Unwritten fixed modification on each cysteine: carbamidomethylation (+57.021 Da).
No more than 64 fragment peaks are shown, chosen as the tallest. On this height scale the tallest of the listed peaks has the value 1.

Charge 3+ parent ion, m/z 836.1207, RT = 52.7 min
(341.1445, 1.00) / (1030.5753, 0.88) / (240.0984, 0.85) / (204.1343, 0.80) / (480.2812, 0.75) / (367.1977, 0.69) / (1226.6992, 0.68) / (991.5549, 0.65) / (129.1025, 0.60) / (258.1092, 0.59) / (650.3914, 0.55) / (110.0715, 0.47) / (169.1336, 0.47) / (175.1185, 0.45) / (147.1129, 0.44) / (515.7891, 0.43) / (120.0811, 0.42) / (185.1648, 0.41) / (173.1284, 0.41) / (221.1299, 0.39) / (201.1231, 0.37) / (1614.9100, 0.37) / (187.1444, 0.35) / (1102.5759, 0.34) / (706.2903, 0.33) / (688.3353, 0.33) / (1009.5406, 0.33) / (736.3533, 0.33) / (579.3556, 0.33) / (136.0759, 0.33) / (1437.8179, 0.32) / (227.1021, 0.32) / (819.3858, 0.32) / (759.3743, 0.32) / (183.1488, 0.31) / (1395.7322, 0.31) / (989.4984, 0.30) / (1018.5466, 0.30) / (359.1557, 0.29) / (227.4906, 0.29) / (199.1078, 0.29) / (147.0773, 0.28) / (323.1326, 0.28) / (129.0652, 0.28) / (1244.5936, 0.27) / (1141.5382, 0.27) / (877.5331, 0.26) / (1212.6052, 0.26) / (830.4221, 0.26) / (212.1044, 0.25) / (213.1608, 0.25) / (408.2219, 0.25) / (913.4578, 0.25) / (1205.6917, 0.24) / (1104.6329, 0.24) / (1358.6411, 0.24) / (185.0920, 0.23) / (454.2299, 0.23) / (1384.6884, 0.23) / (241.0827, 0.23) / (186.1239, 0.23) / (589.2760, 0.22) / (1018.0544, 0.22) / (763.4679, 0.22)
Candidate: EQTLGPEHPAVAATLNNLAVLYGK
Confidence: 99%
Modified residues: none
Theoretical neutral mass: 2505.3227 Da
Mass error: +7.0 ppm
Share of listed intensity explained: 51%
Protein: Kinesin light chain 3 (KLC3, Q2TBQ9)
Residues: 280-303
Species: Bos taurus
Neutral mass: 2505.340 Da
Stretches of unproven order: E1-Q2, G5-H8, P9-A13
Fragment assignments: b3-H2O+ at 341.14, b2-H2O+ at 240.10, y2+ at 204.13, y4+ at 480.28, y3+ at 367.20, y9+ at 991.55, y1-H2O+ at 129.10, b2+ at 258.11, y6+ at 650.39, immonium H at 110.07, y1+ at 147.11, internal VL-CO at 185.16, y16+ at 1614.91, y20-NH3++ at 1009.54, y5+ at 579.36, immonium Y at 136.08, internal PE at 227.10, b3+ at 359.16, internal PE-CO at 199.11, b12-H2O+ at 1212.61, internal VL at 213.16, y11+ at 1205.69, y10+ at 1104.63, b4-H2O+ at 454.23, b14-H2O+ at 1384.69, b2-NH3+ at 241.08, y2-H2O+ at 186.12, y20++ at 1018.05, y7+ at 763.47

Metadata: The sample was sourced from Bos taurus. Enzyme: trypsin. Recorded with HCD fragmentation (instrument: Q Exactive HF).